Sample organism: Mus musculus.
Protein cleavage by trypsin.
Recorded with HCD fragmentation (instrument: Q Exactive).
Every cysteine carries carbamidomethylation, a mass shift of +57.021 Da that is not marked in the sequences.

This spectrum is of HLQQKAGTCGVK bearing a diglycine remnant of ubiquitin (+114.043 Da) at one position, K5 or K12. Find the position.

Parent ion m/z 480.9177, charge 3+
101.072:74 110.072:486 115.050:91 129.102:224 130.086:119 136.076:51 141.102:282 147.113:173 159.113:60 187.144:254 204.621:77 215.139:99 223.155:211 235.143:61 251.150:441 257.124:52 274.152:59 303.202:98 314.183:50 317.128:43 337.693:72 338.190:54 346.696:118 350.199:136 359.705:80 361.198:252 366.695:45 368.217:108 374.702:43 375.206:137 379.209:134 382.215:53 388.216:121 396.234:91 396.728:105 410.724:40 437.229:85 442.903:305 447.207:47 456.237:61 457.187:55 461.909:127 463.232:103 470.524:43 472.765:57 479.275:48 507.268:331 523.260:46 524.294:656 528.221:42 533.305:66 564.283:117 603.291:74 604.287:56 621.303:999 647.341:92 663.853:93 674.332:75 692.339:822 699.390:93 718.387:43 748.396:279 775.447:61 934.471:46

Assigned site K5: HLQQK[+114.0429]AGTCGVK. The ions y1 at 147.113, y6 at 621.303 and y7 at 692.339 fit K5 and not K12.

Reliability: very high, 99%
Labelled peaks: {"y6": 621.303, "y7": 692.339, "Imm-H": 110.072, "b2": 251.150, "b4": 507.268, "b3-H2O": 361.198, "y1-H2O": 129.102, "a2": 223.155, "y1": 147.113, "b5^2+": 375.206, "b3": 379.209, "y1-NH3": 130.086, "y5": 564.283, "y4": 463.232, "y3": 303.202, "y7-H2O": 674.332, "y6-H2O": 603.291, "Imm-Q": 101.072, "int QQ": 257.124, "int K[+114.0429]A": 314.183, "a4": 479.275, "y8": 934.471, "y9-NH3^2+": 523.260, "b5-NH3^2+": 366.695, "int CGV": 317.128, "b6^2+": 410.724}